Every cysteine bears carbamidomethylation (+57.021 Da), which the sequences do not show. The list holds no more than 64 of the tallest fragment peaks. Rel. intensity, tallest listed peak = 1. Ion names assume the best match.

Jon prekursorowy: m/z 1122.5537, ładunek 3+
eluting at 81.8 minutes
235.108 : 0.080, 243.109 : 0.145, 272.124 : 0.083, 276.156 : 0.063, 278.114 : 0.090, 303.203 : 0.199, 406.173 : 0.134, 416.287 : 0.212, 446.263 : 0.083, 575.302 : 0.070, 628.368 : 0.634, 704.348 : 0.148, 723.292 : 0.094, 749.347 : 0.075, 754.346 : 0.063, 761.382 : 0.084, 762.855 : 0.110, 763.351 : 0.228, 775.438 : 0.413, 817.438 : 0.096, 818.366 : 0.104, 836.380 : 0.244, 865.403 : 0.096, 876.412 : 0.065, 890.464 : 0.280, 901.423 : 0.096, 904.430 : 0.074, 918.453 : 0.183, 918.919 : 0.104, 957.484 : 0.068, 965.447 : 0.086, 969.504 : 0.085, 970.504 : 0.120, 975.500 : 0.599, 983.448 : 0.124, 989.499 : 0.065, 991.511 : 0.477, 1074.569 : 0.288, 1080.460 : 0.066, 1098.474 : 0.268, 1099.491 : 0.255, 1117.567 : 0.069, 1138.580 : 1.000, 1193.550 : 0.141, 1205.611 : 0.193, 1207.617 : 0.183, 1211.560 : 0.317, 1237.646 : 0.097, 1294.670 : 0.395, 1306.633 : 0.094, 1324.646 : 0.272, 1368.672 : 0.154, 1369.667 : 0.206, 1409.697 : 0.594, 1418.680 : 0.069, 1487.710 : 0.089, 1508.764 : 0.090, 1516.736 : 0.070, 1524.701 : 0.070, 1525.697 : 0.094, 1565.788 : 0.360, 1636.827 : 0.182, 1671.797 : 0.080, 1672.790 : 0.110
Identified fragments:
mz,ion
303.203,y(3)
416.287,y(4)
628.368,y(6)
775.438,y(7)
890.464,y(8)
991.511,y(9)
1138.580,y(10)
1237.646,y(11)
1294.670,y(12)
1409.697,y(13)
1508.764,y(14)
1565.788,y(15)
1636.827,y(16)
235.108,b(2)
723.292,b(7)
836.380,b(8)
983.448,b(9)
1098.474,b(10)
1211.560,b(11)
1324.646,b(12)
1487.710,b(13)
818.366,b(8)-H2O
965.447,b(9)-H2O
1080.460,b(10)-H2O
1193.550,b(11)-H2O
1306.633,b(12)-H2O
243.109,int NQ
272.124,int GVD
278.114,int YN
406.173,int YNQ
1099.491,b(10) M+1
Hits: {"YATSGDQLFDIIYNQAGVDGVFTDFPDLGVK": "very likely"}
Elemental formula: C154H225N35O50; Precursor mass error: +7.5 ppm; Intensity explained: 65%; Cleavages seen: 21 of 30; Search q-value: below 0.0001; Neutral mass: 3364.639 Da; Order not fixed by the main ion series: Y1-A2, T3-Q7, N14-Q15, P26-D27, G29-K31

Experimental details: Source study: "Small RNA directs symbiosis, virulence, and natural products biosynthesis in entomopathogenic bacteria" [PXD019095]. Origin (species): Photorhabdus laumondii. Proteolytic enzyme: trypsin. MS used: Q Exactive.